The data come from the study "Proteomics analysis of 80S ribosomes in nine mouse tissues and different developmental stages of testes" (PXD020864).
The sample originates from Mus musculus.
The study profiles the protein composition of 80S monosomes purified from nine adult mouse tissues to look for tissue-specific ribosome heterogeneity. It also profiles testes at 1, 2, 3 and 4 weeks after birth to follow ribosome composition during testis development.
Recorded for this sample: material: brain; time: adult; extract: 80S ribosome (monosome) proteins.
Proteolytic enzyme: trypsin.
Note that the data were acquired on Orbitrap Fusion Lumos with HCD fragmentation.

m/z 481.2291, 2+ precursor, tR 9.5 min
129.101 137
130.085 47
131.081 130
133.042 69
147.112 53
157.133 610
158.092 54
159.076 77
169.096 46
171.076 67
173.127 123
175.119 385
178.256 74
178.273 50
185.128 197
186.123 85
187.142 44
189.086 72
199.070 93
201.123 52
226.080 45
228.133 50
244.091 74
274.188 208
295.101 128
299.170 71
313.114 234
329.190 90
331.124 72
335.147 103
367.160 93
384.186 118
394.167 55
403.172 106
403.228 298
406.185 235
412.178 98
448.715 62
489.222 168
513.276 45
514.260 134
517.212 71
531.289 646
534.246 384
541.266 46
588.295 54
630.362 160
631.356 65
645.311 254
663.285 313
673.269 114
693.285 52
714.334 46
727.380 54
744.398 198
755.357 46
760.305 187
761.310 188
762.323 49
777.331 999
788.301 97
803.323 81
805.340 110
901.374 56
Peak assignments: 133.042 Imm-C(cam), 157.133 a2, 158.092 y1-NH3, 175.119 y1, 185.128 b2, 299.170 b3, 335.147 y2, 406.185 y3, 517.212 y4-NH3, 534.246 y4, 663.285 y5, 760.305 y6-NH3, 777.331 y6
Assignment: ALNEQAC[Carbamidomethyl]R (confidence 99%)
Chemical formula: C37H64N14O14S
Theoretical neutral mass: 960.4447 Da
Precursor mass error: -1.1 ppm
Intensity explained: 40%
Cleavages seen: 6 of 7
Order not fixed by the main ion series: A1-L2
Likely co-fragmented peptide: ESNVQEVR (2+, m/z 480.74): 274.188 y2, 331.124 b3, 403.228 y3, 531.289 y4, 744.398 y6